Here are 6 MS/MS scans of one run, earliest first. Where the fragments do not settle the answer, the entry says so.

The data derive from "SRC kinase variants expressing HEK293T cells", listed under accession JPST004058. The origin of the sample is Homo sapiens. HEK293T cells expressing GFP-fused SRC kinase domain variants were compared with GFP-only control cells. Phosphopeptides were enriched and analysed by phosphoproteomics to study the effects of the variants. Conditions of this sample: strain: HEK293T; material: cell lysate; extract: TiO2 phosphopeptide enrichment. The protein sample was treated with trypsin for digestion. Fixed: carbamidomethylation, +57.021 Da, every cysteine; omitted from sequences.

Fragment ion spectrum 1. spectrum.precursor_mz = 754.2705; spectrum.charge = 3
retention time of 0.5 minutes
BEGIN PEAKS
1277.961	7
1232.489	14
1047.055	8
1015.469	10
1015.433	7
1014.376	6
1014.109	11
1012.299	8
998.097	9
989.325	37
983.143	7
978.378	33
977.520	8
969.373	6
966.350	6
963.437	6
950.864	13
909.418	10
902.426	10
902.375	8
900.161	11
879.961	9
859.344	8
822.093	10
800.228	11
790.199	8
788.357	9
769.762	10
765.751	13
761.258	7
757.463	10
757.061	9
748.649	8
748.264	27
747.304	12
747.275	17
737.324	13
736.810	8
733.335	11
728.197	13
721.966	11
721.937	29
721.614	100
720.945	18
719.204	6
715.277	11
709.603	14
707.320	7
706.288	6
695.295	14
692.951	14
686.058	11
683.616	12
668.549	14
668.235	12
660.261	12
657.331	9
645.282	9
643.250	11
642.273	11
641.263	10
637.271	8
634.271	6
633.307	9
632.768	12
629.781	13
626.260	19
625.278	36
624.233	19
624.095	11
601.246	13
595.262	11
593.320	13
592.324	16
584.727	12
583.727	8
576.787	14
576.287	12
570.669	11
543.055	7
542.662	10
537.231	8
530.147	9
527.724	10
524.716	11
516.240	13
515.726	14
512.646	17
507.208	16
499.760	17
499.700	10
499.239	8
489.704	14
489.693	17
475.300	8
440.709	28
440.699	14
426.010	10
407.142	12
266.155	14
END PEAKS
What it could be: none found

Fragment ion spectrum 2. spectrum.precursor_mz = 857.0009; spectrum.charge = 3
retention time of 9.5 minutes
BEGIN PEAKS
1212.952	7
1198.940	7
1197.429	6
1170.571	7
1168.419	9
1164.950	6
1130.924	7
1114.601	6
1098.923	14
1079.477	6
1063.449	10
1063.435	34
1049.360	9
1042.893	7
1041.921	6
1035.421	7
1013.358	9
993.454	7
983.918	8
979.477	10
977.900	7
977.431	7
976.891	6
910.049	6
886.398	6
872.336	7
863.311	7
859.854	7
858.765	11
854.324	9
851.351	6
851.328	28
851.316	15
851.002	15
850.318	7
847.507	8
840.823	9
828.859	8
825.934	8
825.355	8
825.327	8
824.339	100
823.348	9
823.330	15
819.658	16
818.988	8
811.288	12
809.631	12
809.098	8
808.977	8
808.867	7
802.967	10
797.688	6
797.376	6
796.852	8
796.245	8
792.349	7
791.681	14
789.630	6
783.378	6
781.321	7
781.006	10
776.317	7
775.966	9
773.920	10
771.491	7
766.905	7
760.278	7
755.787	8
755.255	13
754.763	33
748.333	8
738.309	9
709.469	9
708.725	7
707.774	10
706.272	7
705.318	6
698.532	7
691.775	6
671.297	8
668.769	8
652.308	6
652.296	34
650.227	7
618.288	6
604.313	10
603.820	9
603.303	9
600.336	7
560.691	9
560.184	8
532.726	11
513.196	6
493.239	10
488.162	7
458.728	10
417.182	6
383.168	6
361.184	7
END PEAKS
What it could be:
1) NEEDEGHSNSS[Phospho]PRHS[Phospho]EAATAQR (confidence 0.35)
2) NEEDEGHSNSS[Phospho]PRHSEAAT[Phospho]AQR (confidence 0.30)
3) NEEDEGHS[Phospho]NSSPRHS[Phospho]EAATAQR (confidence 0.10)
4) NEEDEGHS[Phospho]NSSPRHSEAAT[Phospho]AQR (confidence 0.05)
The site of the modification is ambiguous.
Peak assignments under the best match:
| m/z | ion |
|---|---|
| 652.30 | y11++ |
| 976.89 | y17++ |
| 1098.92 | y19++ +DE |
| 775.97 | y20+++ +E |
| 488.16 | b4 |
| 811.29 | b7 +EGH |
| 760.28 | b13++ |
| 603.30 | y11-H3PO4++ |
| 1168.42 | b11-H3PO4 |
| 863.31 | b15-H3PO4++ |
| 824.34 | parent-H3PO4+++ |
| 851.00 | parent-H2O+++ |
| 851.32 | parent-NH3+++ |
| 851.33 | parent-H2O+++ M+1 |

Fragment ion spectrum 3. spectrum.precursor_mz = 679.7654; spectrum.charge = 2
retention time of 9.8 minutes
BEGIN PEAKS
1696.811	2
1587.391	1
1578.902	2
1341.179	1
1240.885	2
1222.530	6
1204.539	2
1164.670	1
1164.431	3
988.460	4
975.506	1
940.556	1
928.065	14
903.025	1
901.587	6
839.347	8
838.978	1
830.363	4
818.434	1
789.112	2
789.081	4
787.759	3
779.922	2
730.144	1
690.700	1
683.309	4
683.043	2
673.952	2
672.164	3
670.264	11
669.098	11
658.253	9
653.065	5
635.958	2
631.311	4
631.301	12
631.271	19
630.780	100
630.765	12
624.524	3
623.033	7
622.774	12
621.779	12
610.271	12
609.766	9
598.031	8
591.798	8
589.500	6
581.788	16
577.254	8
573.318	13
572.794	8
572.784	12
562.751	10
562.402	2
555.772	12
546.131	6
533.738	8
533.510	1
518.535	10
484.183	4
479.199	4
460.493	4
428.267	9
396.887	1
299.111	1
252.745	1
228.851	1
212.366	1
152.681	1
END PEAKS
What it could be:
1) HGSSDIS[Phospho]S[Phospho]PRR (confidence 0.40)
2) HGS[Phospho]SDISS[Phospho]PRR (confidence 0.20)
3) HGSS[Phospho]DISS[Phospho]PRR (confidence 0.15)
4) HGS[Phospho]S[Phospho]DISSPRR (confidence 0.05)
The site of the modification is ambiguous.
Peak assignments under the best match:
| m/z | ion |
|---|---|
| 428.27 | y3 +PRR |
| 1164.43 | y9 |
| 484.18 | b5 |
| 577.25 | y4-H2O |
| 533.74 | y9-H3PO4++ |
| 630.78 | parent-H3PO4++ |

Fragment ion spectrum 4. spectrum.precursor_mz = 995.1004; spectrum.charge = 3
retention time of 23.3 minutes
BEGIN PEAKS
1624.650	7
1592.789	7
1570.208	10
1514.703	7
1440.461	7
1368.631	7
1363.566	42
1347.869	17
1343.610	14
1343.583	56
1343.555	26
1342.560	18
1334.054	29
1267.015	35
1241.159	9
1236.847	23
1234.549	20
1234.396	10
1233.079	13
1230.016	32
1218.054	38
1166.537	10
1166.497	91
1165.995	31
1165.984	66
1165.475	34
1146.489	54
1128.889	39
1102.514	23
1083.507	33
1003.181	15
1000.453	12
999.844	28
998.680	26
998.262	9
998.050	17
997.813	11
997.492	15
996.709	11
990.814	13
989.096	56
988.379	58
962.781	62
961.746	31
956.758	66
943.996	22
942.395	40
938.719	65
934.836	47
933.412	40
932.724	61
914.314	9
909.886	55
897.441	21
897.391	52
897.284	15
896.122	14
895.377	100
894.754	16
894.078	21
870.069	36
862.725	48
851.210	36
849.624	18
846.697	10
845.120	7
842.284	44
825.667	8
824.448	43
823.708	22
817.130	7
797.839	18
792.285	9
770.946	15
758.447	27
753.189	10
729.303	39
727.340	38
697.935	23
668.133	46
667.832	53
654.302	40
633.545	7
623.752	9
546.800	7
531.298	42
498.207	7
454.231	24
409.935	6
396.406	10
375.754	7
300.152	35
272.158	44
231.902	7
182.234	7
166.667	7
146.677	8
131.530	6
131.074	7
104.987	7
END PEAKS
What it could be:
1) VAEPGAEATSSTGEESGS[Phospho]EHPPAVPMHNK (confidence 0.30)
2) VAEPGAEATSSTGEES[Phospho]GSEHPPAVPMHNK (confidence 0.20)
The site of the modification is ambiguous.
Peak assignments under the best match:
| m/z | ion |
|---|---|
| 1165.48 | y22++ |
| 1230.02 | y23++ +E |
| 1342.56 | y26++ +PGA |
| 895.38 | y26+++ |
| 300.15 | b3 +VAE |
| 454.23 | b5 +PG |
| 654.30 | b7 +AE |
| 1000.45 | b11 |
| 1334.05 | y26-NH3++ |
| 1083.51 | b12-H2O |
| 988.38 | b20-H2O++ |
| 272.16 | a3 |
| 989.10 | parent-H2O+++ |
| 1165.98 | y22++ M+1 |

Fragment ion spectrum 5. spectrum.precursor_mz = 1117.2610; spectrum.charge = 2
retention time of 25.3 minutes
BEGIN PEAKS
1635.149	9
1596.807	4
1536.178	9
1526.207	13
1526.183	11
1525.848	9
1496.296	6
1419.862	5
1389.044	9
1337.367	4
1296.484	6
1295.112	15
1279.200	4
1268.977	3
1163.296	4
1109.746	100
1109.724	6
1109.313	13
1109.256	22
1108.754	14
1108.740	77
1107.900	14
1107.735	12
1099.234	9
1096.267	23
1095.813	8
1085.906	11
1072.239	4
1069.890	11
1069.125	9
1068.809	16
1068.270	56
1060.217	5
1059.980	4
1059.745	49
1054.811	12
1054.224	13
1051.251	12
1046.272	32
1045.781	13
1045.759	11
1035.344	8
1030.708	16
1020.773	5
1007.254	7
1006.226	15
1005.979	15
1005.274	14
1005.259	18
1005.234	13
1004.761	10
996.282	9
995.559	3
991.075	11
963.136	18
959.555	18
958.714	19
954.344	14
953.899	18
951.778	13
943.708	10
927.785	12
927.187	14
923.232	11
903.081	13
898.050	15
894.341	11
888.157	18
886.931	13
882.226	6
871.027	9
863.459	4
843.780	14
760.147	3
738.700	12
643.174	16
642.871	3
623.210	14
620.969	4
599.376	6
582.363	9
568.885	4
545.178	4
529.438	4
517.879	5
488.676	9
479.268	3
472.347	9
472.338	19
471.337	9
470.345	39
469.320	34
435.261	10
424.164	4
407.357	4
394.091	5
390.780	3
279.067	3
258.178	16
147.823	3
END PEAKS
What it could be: none found

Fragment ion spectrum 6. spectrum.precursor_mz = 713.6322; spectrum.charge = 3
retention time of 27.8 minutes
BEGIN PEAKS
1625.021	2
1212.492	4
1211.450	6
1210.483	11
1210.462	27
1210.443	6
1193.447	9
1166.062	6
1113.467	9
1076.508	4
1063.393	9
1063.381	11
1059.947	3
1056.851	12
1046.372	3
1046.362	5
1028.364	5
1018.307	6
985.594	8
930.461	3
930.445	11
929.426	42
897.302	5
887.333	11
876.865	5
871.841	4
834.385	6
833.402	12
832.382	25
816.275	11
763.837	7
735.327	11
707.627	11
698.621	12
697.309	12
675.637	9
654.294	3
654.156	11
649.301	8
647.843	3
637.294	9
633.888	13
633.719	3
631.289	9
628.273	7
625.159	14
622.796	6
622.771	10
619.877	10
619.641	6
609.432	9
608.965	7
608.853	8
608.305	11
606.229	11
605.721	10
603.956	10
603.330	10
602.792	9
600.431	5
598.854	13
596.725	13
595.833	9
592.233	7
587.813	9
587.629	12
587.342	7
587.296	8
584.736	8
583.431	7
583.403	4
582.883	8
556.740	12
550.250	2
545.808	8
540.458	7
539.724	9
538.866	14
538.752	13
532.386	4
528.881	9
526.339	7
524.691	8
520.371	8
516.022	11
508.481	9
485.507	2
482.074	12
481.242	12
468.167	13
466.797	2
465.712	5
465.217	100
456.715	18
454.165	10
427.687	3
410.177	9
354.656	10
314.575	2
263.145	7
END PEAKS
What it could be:
1) ERTS[Phospho]S[Phospho]LTQFPPSQSEER (confidence 0.40)
2) ERT[Phospho]S[Phospho]SLTQFPPSQSEER (confidence 0.20)
3) ERT[Phospho]SS[Phospho]LTQFPPSQSEER (confidence 0.15)
4) ERTSS[Phospho]LT[Phospho]QFPPSQSEER (confidence 0.05)
The site of the modification is ambiguous.
Peak assignments under the best match:
| m/z | ion |
|---|---|
| 735.33 | y6 |
| 832.38 | y7 +P |
| 929.43 | y8 +P |
| 465.22 | y8++ |
| 1076.51 | y9 +F |
| 538.75 | y9++ |
| 602.79 | y10++ +Q |
| 876.87 | y14++ |
| 468.17 | b7++ |
| 1063.38 | b8 +Q |
| 1210.46 | b9 +F |
| 605.72 | b9++ |
| 456.72 | y8-NH3++ |
| 816.28 | b6-H2O |
| 1046.36 | b8-NH3 |
| 1193.45 | b9-NH3 |
| 556.74 | b9-H3PO4++ |
| 596.73 | b9-H2O++ |
| 697.31 | b12-H3PO4++ |
| 707.63 | parent-H2O+++ |